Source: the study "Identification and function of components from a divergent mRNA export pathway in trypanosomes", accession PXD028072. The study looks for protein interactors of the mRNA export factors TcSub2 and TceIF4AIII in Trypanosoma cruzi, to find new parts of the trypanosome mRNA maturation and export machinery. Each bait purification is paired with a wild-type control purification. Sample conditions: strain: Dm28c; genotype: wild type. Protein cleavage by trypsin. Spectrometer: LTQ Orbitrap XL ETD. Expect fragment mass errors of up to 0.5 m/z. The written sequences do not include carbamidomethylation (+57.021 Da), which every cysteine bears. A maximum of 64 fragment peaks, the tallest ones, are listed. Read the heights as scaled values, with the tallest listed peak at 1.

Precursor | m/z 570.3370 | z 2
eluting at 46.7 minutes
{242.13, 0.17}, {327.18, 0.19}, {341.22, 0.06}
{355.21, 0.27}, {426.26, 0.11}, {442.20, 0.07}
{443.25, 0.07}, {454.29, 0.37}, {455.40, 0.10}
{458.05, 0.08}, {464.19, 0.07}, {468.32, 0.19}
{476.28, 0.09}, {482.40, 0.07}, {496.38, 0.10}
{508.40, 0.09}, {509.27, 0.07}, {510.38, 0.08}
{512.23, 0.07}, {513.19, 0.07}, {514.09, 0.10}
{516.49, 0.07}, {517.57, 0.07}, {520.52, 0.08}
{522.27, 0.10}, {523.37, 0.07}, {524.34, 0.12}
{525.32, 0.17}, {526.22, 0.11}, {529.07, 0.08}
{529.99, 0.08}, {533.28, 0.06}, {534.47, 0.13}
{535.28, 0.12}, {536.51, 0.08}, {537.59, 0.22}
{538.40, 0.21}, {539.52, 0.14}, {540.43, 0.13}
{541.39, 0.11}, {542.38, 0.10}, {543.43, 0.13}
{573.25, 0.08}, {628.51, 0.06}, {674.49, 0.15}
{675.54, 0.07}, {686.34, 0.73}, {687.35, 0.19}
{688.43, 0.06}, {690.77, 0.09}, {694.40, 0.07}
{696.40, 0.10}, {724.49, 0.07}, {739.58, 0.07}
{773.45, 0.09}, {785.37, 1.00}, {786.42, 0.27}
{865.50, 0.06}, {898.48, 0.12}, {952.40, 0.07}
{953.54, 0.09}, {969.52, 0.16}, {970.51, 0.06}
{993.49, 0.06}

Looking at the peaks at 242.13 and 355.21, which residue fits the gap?
Gap: 113.08 | Match: leucine or isoleucine (L/I) | Residue mass: 113.08

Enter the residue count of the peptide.
Peptide length = 11 residues.

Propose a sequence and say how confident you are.
  VAAIVLPEAEK	99%

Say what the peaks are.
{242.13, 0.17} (b(3)+), {327.18, 0.19} (a(4)+), {341.22, 0.06} (none)
{355.21, 0.27} (b(4)+), {426.26, 0.11} (a(5)+), {442.20, 0.07} (none)
{443.25, 0.07} (none), {454.29, 0.37} (b(5)+), {455.40, 0.10} (b(5)+ M+1)
{458.05, 0.08} (none), {464.19, 0.07} (none), {468.32, 0.19} (none)
{476.28, 0.09} (y(4)+), {482.40, 0.07} (none), {496.38, 0.10} (none)
{508.40, 0.09} (none), {509.27, 0.07} (none), {510.38, 0.08} (none)
{512.23, 0.07} (none), {513.19, 0.07} (none), {514.09, 0.10} (none)
{516.49, 0.07} (none), {517.57, 0.07} (none), {520.52, 0.08} (none)
{522.27, 0.10} (none), {523.37, 0.07} (none), {524.34, 0.12} (none)
{525.32, 0.17} (none), {526.22, 0.11} (none), {529.07, 0.08} (none)
{529.99, 0.08} (none), {533.28, 0.06} (none), {534.47, 0.13} (none)
{535.28, 0.12} (none), {536.51, 0.08} (none), {537.59, 0.22} (none)
{538.40, 0.21} (none), {539.52, 0.14} (none), {540.43, 0.13} (none)
{541.39, 0.11} (none), {542.38, 0.10} (none), {543.43, 0.13} (none)
{573.25, 0.08} (y(5)+), {628.51, 0.06} (none), {674.49, 0.15} (none)
{675.54, 0.07} (none), {686.34, 0.73} (y(6)+), {687.35, 0.19} (y(6)+ M+1)
{688.43, 0.06} (none), {690.77, 0.09} (none), {694.40, 0.07} (none)
{696.40, 0.10} (none), {724.49, 0.07} (none), {739.58, 0.07} (none)
{773.45, 0.09} (none), {785.37, 1.00} (y(7)+), {786.42, 0.27} (y(7)+ M+1)
{865.50, 0.06} (none), {898.48, 0.12} (y(8)+), {952.40, 0.07} (y(9)-NH3+)
{953.54, 0.09} (none), {969.52, 0.16} (y(9)+), {970.51, 0.06} (y(9)+ M+1)
{993.49, 0.06} (b(10)+)

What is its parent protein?
CCR4-NOT transcription complex subunit 1 (TCDM_05609, V5BDS3), residues 476 to 486.

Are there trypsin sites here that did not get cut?
Zero missed sites.

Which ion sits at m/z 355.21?
m/z 355.21 is assigned as b(4)+, that is, the first 4 residues (VAAI), charge 1+.

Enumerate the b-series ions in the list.
b3, b4, b5 and b10.